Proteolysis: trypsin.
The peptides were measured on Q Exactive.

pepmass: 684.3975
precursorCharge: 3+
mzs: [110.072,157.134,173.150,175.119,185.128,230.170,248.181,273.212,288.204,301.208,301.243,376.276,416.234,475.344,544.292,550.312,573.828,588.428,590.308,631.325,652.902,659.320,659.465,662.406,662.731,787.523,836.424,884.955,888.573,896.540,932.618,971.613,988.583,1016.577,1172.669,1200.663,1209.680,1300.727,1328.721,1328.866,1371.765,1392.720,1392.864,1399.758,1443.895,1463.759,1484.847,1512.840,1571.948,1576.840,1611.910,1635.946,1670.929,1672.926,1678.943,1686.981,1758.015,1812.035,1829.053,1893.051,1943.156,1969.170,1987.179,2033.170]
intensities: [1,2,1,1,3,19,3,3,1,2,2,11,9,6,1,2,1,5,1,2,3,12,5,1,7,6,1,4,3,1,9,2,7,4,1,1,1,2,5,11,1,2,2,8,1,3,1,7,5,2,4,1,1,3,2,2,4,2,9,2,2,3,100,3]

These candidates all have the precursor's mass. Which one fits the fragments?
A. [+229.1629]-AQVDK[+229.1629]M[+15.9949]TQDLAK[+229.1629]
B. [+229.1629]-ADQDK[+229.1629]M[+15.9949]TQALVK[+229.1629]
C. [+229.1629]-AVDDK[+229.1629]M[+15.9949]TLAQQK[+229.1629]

Candidate B, [+229.1629]-ADQDK[+229.1629]M[+15.9949]TQALVK[+229.1629]. The counts of b and y ions that match are 2 for A, 16 for B and 2 for C.

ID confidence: high, 99%
What each peak is:
- whole tag, 230.17
- a(1), 273.21
- b(1), 301.21
- y(1), 376.28
- b(2), 416.23
- y(2), 475.34
- b(3), 544.29
- y(3), 588.43
- a(4), 631.33
- b(4), 659.32
- y(4), 659.47
- y(5), 787.52
- y(6), 888.57
- y(7)-CH4SO, 971.61
- a(5), 988.58
- b(5), 1016.58
- b(7)-CH4SO, 1200.66
- b(8)-CH4SO, 1328.72
- y(8)-CH4SO, 1328.87
- b(8), 1392.72
- y(8), 1392.86
- b(9)-CH4SO, 1399.76
- y(9)-CH4SO, 1443.90
- b(9), 1463.76
- b(10)-CH4SO, 1512.84
- y(10)-CH4SO, 1571.95
- b(10), 1576.84
- b(11)-CH4SO, 1611.91
- y(10), 1635.95
- y(11)-CH4SO, 1686.98